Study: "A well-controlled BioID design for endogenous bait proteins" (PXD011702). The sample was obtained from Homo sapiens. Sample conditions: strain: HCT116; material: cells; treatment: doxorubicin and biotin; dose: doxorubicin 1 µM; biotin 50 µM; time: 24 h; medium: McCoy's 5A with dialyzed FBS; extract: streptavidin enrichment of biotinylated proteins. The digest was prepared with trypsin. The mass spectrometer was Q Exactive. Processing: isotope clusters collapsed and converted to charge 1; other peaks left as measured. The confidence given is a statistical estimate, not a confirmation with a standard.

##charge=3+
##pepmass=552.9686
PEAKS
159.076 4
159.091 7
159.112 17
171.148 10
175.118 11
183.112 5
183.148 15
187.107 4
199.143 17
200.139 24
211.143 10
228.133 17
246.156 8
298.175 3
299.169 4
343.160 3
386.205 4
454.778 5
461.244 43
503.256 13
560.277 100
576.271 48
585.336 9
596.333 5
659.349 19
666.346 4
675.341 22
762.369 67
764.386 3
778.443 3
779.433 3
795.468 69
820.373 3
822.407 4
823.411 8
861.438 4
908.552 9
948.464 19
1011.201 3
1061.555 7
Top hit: NLASPLLSVSVDGTQR
Est. probability: 99%
Alternatives: none close
Mods: none
Calculated mass: 1655.8842 Da
Mass error: -0.2 ppm
Bond coverage: 11 of 15
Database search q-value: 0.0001
Neutral mass: 1655.884 Da
Peak labels: 159.076 = int(AS), 159.112 = int(SV-CO), 175.118 = y1, 183.148 = int(PL-CO), 187.107 = int(SV), 200.139 = a2, 211.143 = int(PL), 228.133 = b2, 298.175 = int(SPL), 299.169 = b3, 386.205 = b4, 461.244 = y4, 576.271 = y5, 596.333 = b6, 675.341 = y6, 762.369 = y7, 778.443 = b8-H2O, 779.433 = b8-NH3, 861.438 = y8, 948.464 = y9, 1061.555 = y10